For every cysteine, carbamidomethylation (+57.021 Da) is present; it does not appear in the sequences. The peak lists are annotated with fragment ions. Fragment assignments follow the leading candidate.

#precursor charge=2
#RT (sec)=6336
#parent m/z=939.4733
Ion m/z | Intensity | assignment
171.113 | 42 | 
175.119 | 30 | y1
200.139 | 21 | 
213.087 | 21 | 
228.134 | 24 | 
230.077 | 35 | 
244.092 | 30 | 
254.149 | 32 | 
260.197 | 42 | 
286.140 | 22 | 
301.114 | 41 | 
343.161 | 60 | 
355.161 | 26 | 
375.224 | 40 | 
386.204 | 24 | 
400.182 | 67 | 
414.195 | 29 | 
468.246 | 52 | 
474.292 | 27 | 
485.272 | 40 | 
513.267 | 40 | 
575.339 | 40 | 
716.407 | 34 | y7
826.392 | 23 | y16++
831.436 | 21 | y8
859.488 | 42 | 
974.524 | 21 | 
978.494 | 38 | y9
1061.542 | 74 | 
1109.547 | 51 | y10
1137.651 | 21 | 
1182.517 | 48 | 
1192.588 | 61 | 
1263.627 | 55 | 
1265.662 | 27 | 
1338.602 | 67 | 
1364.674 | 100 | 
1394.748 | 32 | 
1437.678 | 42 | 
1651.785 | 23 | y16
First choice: LIPDSGSVMFDGQSVLGR
Conf.: probable, 90%
Molecular formula: C81H132N22O27S
Calculated monoisotopic mass: 1876.9353 Da
Error: -1.7 ppm
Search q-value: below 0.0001
Protein match: Branched-chain amino acid ABC transporter, ATP-binding protein (SPO1018, Q5LUN5)
Organism: Ruegeria pomeroyi
Precursor neutral mass: 1876.932 Da
Residues the ladder does not order: P3-V8, G12-G17
Probable co-eluting peptide: VADNITAMSDGNLTVDLK [z=2] - 171.113 is b2, 260.197 is y2, 286.140 is b3, 375.224 is y3, 400.182 is b4, 474.292 is y4, 513.267 is b5, 575.339 is y5, 859.488 is y8, 974.524 is y9, 1192.588 is y11, 1263.627 is y12, 1364.674 is y13

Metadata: The study's record names Alteromonas macleodii and Ruegeria pomeroyi DSS-3. The proteins underwent trypsin digestion. The peptides were measured on Orbitrap Fusion.